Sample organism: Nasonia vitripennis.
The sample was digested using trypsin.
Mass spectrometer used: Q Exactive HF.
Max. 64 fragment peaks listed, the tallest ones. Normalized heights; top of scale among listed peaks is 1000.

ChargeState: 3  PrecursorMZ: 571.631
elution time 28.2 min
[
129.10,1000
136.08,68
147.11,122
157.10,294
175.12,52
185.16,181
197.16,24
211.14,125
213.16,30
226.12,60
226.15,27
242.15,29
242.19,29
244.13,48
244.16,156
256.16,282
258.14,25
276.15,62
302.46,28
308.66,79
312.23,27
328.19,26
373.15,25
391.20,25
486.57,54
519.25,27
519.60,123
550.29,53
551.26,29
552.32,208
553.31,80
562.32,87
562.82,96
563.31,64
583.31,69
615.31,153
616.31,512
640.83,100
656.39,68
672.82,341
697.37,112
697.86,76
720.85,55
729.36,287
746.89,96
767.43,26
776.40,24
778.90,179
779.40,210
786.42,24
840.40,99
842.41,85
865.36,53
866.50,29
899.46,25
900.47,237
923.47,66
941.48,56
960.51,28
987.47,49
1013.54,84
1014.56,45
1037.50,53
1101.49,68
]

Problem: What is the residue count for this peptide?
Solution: 15 residues long.

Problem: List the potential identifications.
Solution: GVVIDKNFSHPQM(+15.99)PK
Reliability: 99%

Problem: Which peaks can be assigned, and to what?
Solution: 147.11 = y1 +K | 244.16 = y2 +P | 391.20 = y3 +M(+15.99) | 519.25 = y4 +Q | 616.31 = y5 +P | 308.66 = y5²⁺ | 840.40 = y7 +SH | 987.47 = y8 +F | 551.26 = y9²⁺ +N | 615.31 = y10²⁺ +K | 672.82 = y11²⁺ +D | 729.36 = y12²⁺ +I | 486.57 = y12³⁺ | 778.90 = y13²⁺ +V | 519.60 = y13³⁺ | 157.10 = b2 +GV | 256.16 = b3 +V | 960.51 = b9 | 226.15 = y2-H2O | 552.32 = y5-CH4SO | 776.40 = y7-CH4SO | 923.47 = y8-CH4SO | 583.31 = y10-CH4SO²⁺ | 720.85 = y12-NH3²⁺ | 746.89 = y13-CH4SO²⁺ | 129.10 = a2 | 550.29 = precursor-CH4SO³⁺ | 185.16 = internal VI-CO | 213.16 = internal VI | 226.12 = internal PQ | 244.13 = internal DK | 312.23 = internal VVI | 328.19 = internal VID | 373.15 = internal PQM(+15.99) | 779.40 = y13²⁺ 13C